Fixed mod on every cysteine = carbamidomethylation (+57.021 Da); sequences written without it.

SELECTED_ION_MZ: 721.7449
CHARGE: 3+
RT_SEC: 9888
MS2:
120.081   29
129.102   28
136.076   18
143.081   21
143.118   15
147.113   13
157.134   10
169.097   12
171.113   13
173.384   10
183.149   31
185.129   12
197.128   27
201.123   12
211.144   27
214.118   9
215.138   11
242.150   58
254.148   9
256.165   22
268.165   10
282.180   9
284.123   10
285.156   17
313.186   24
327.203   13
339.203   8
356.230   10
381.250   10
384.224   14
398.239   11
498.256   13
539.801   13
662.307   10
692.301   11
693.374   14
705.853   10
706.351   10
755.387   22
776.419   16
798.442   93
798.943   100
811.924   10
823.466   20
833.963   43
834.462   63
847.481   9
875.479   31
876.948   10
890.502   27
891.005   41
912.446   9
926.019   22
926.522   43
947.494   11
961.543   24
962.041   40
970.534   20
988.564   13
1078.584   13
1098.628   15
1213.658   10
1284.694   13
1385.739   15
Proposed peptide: AAVAALAPITADKFTTVVFTR - almost certain, 99%
Modified residues: none
Formula: C100H163N25O28
Error: +1.4 ppm
Share of listed intensity explained: 61%
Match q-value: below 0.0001
Measured neutral mass: 2162.213 Da
Peak identities: 120.081 imm F, 143.081 b(2), 242.150 b(3), 256.165 AAL internal, 282.180 LAP internal, 313.186 b(4), 327.203 AALA internal, 356.230 a(5), 384.224 b(5), 498.256 PITAD internal, 693.374 y(12) 2+, 798.442 y(14) 2+, 798.943 y(14) 2+ 13C, 823.466 y(7), 833.963 y(15) 2+, 834.462 y(15) 2+ 13C, 890.502 y(16) 2+, 891.005 y(16) 2+ 13C, 926.019 y(17) 2+, 926.522 y(17) 2+ 13C, 961.543 y(18) 2+, 962.041 y(18) 2+ 13C, 970.534 y(8), 1098.628 y(9), 1213.658 y(10), 1284.694 y(11), 1385.739 y(12)

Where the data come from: Proteolytic enzyme: trypsin. How were the spectra acquired? On Orbitrap Fusion, using HCD.